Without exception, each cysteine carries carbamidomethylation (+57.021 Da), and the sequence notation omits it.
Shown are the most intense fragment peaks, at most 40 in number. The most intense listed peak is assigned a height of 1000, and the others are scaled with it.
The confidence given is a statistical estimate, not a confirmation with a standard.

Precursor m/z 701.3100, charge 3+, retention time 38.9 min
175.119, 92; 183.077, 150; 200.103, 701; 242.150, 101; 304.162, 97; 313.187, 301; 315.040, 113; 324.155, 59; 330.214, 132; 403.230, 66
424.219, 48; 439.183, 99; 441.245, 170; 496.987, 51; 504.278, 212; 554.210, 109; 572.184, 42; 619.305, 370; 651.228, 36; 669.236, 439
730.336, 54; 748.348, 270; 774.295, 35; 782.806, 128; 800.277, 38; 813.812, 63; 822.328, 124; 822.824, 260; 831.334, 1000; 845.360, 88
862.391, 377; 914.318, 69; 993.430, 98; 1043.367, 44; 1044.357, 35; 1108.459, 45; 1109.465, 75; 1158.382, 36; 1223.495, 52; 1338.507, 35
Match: AQLQPPEDDDMNEDTVER
Assignment confidence: 90%
Molecular formula: C84H132N24O37S | Error: +8.4 ppm | Share of listed intensity explained: 90% | Backbone bonds with an ion: 15 of 17 | Protein's organism: Homo sapiens
Fragment ions: 831.33 (y14++) | 200.10 (b2) | 669.24 (internal PPEDDD) | 862.39 (y7) | 619.31 (y5) | 313.19 (b3) | 748.35 (y6) | 822.82 (y14-NH3++) | 504.28 (y4) | 441.25 (b4) | 183.08 (b2-NH3) | 782.81 (y13++) | 822.33 (y14-H2O++) | 554.21 (internal PPEDD) | 242.15 (internal QL) | 439.18 (internal PPED) | 993.43 (y8) | 304.16 (y2) | 175.12 (y1) | 845.36 (y7-NH3) | 1109.47 (b10) | 403.23 (y3) | 324.16 (internal PPE) | 730.34 (y6-H2O) | 1223.50 (y10) | 424.22 (b4-NH3) | 1108.46 (y9) | 572.18 (internal PEDDD) | 774.30 (y13-NH3++) | 1338.51 (y11)

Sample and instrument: The analysed material came from Homo sapiens. Dissociation method: HCD.